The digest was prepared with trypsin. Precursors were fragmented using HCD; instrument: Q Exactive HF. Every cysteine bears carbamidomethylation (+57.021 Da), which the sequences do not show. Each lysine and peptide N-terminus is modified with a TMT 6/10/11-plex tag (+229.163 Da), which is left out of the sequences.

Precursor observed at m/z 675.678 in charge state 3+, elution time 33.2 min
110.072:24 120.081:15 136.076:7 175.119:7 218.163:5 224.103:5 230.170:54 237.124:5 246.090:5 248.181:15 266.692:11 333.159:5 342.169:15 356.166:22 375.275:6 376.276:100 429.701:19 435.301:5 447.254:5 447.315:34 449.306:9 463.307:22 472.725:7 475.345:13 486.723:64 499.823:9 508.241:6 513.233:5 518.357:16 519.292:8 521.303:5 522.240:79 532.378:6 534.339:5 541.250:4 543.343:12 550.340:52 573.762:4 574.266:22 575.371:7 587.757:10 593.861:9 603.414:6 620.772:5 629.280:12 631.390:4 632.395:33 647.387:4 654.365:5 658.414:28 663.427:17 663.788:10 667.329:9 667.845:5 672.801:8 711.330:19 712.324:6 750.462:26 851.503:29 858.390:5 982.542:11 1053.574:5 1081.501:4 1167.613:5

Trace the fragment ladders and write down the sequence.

Given a precursor m/z of 675.678 and a charge of 3+, the neutral mass equals 2024.012 Da.

y ions: C-terminus first, starting mass water plus a proton (19.018):
y1 376.276: +357.258 = K(+229.16)
y2 463.307: +87.031 = S
y3 550.340: +87.033 = S
y4 663.427: +113.087 = L/I
y5 750.462: +87.035 = S
y6 851.503: +101.041 = T
y7 982.542: +131.039 = M
y8 1053.574: +71.032 = A
y9 1167.613: +114.039 = N
Last y -> MH+ (whole peptide): 857.41 = an unresolved gap

The b ions, taken from the N-terminus, build up from a proton (1.007):
b 574.266: +573.259 = an unresolved gap
b 711.330: +137.064 = H
b 858.390: +147.060 = F

These singly charged ions give only part of the sequence: <gap 573.259>HFNAMTSLSSK. L stands for leucine or isoleucine, which have the same mass.

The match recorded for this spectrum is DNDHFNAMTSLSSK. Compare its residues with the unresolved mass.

The gap of 573.259 is [TMT6plex]-DND, calculated 573.260.
Calculated mass 2024.004 Da; observed 2024.012 Da.

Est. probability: 99%
Ions assigned:
immonium H 110.072
immonium F 120.081
cleaved tag 230.170
b4^2 356.166
y1 376.276
b5^2 429.701
y2 463.307
b6^2 486.723
b7-H2O^2 513.233
b7^2 522.240
y3 550.340
b3 574.266
b8^2 587.757
b9-H2O^2 629.280
y4 663.427
b10-H2O^2 672.801
b4 711.330
y5 750.462
y6 851.503
b5 858.390
y7 982.542
y8 1053.574
y9 1167.613